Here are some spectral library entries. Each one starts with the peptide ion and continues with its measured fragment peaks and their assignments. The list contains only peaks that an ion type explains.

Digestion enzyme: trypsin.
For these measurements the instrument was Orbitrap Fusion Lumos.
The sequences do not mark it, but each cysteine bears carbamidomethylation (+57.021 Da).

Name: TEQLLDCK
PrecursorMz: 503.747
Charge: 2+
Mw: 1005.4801
mz_values: [101.071,102.054,129.102,130.086,147.112,203.103,231.097,290.114,307.143,359.156,422.169,470.256,535.255,648.337,758.385,759.370,776.395]
intensity_values: [24,9,100,18,51,54,37,5,61,12,27,6,32,36,24,38,25]
assignment: ["Imm-Q","Imm-E","y1-H2O","y1-NH3","y1","a2","b2","y2-NH3","y2","b3","y3","internal QLLD","y4","y5","y6-H2O","y6-NH3","y6"]
Est. probability: 0.99

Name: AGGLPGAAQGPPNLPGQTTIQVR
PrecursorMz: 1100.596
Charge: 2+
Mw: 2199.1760
mz_values: [155.081,172.107,175.118,186.086,200.101,226.118,271.177,274.187,283.140,297.155,299.171,309.156,325.185,366.178,402.245,422.237,453.248,479.263,482.234,567.323,595.315,616.371,902.503,982.535,999.558,1112.635,1226.665,1323.744,1420.789,1477.811,1605.854,1606.869,1676.888,1902.021]
intensity_values: [8,5,13,4,3,16,6,3,4,11,4,7,3,4,10,7,3,4,9,5,3,5,5,9,100,15,4,7,75,24,5,8,3,14]
assignment: ["internal PG","internal AQ-CO","y1","b3","internal AQ","internal PGA","a4","y2","internal QGP","internal PGAA","b4","internal PPN","internal PNL","internal GPPN","y3","internal PPNL","b6","internal PNLPG","internal PGAAQG","a8","b8","y5","y8","y9-NH3","y9","y10","y11","y12","y13","y14","y15","y15 M+1","y16","y19"]
Est. probability: 0.99

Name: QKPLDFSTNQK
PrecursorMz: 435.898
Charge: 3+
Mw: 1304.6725
mz_values: [101.071,120.081,129.102,130.086,147.113,216.098,235.107,239.150,240.134,243.108,258.144,275.170,326.172,337.187,371.203,372.186,389.214,450.273,473.240,490.262,559.285,560.273,564.314,565.298,577.293,712.369,724.364,798.406,839.383]
intensity_values: [6,100,38,6,8,5,11,19,24,9,26,8,37,8,4,10,20,16,10,35,4,6,7,27,66,4,17,4,7]
assignment: ["a1","b2-H2O++","y1-H2O","y1-NH3","y1","internal TN","internal FS","b2-H2O","b2-NH3","internal NQ","y2-NH3","y2","internal PLD","b3-NH3","y3-H2O","y3-NH3","y3","b4-NH3","y4-NH3","y4","y5-H2O","y5-NH3","b5-H2O","b5-NH3","y5","b6-NH3","y6","b7-H2O","y7"]
Est. probability: 0.99